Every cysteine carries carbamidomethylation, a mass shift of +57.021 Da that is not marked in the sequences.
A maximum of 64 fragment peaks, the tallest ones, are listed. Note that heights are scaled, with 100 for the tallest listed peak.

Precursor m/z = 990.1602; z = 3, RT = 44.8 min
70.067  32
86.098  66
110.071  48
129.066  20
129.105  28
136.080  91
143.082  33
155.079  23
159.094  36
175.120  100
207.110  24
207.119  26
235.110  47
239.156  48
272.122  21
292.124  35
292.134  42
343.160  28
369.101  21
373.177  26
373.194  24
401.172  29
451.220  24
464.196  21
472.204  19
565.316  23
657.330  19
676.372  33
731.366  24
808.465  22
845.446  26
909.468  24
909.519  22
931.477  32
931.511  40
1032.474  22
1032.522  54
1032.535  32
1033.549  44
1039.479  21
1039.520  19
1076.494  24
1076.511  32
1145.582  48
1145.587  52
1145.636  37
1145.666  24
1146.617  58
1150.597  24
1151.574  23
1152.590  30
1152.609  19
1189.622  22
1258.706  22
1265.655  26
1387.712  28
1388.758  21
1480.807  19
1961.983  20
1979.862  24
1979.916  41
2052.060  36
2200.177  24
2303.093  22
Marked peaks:
mz,ion
70.07,imm. P
86.10,imm. L/I
110.07,imm. H
143.08,b2
175.12,y1
272.12,b3
343.16,b4
472.20,b5
808.47,y6
1150.60,y10
1265.66,y11
2052.06,y18
Possible sequences:
1) AAEAELNAFPQFVTTIDGADVHFLHVR	good
Modifications: none
Molecular formula: C135H202N36O40
Mass error: -9.8 ppm
Species: Streptomyces globisporus
Residues whose order the peaks leave open: L6-F9, P10-I16, G18-V21, H22-V26

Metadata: The sample was prepared from Streptomyces globisporus. Recorded for this sample: material: mycelium; setting: rhizosphere isolate of wild medicinal plants; medium: ISP-4 broth; time: 3 days growth; extract: intracellular proteins, tryptic digest. Proteins were digested with trypsin. Note that the instrument was TripleTOF 5600.